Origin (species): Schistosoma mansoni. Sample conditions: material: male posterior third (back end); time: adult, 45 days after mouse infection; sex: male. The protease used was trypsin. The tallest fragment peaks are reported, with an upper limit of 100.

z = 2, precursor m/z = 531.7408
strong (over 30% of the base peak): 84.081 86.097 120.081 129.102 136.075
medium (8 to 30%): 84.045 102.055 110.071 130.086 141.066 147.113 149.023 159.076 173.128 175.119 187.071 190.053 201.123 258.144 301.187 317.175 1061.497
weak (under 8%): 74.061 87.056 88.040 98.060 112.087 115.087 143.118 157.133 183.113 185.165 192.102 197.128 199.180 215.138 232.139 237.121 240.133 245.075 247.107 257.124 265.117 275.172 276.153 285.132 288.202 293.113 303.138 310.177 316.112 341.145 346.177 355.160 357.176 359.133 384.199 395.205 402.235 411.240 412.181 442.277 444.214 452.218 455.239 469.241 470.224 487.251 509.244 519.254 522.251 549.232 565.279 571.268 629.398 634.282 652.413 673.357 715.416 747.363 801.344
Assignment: ADELDGWEK (0.99)
Mods: none
Matched intensity: 44%
Measured neutral mass: 1061.467 Da
Fragment annotation:
* 84.045 = imm(E-H2O)
* 84.081 = imm(K-NH3)
* 86.097 = imm(L/I)
* 88.040 = imm(D)
* 102.055 = imm(E)
* 129.102 = y1-H2O
* 130.086 = y1-NH3
* 147.113 = y1
* 159.076 = a2
* 187.071 = b2
* 258.144 = y2-H2O
* 276.153 = y2
* 316.112 = b3
* 359.133 = DGW internal
* 519.254 = y4
* 634.282 = y5
* 747.363 = y6